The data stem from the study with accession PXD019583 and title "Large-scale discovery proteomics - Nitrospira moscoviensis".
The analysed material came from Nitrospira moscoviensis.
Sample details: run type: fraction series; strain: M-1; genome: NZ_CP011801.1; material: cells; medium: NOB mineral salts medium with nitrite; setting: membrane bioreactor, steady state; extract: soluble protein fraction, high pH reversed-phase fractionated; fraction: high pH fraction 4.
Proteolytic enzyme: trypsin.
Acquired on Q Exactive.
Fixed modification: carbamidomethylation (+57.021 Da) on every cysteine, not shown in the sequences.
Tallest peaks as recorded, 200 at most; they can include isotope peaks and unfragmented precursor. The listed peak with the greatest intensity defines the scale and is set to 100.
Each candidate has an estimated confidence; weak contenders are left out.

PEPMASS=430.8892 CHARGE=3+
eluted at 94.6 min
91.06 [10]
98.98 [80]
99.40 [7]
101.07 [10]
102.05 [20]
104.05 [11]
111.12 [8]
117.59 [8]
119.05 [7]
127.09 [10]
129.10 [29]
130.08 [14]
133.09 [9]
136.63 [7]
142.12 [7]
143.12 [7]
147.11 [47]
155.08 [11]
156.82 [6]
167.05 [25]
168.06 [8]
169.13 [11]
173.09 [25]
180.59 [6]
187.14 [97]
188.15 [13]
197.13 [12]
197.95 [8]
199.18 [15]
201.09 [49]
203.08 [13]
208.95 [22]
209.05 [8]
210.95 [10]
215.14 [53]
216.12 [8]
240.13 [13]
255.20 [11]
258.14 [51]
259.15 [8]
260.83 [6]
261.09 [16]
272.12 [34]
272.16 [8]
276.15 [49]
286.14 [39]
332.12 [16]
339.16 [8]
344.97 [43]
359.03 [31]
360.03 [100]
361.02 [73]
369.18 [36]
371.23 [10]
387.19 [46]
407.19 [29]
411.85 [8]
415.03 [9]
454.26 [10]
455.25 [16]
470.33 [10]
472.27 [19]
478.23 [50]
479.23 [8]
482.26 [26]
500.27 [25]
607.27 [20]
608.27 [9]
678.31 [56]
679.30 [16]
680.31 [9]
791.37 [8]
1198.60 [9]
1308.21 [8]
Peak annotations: 102.05 -> immonium E, 104.05 -> immonium M, 129.10 -> y1-H2O, 130.08 -> y1-NH3, 147.11 -> y1, 173.09 -> AE-CO internal, 187.14 -> a2, 188.15 -> a2 isotope, 197.13 -> b2-H2O, 201.09 -> AE internal, 203.08 -> AM internal, 215.14 -> b2, 258.14 -> y2-H2O, 259.15 -> y2-H2O isotope, 261.09 -> ME internal, 272.12 -> AEA internal, 272.16 -> b3, 276.15 -> y2, 286.14 -> IGD internal, 332.12 -> EAM internal, 369.18 -> b4-H2O, 387.19 -> b4, 407.19 -> y3, 472.27 -> a5, 478.23 -> y4, 479.23 -> y4 isotope, 482.26 -> b5-H2O, 500.27 -> b5, 607.27 -> y5, 608.27 -> y5 isotope, 678.31 -> y6
Matches:
1) TIGDLIAEAMEK | firm
Modifications: none
Mass error: -6.1 ppm
Bonds covered: 10 of 11
Protein match: Chaperonin GroEL (groEL, A0A0K2G9S5)
Organism: Nitrospira moscoviensis
Neutral mass: 1289.646 Da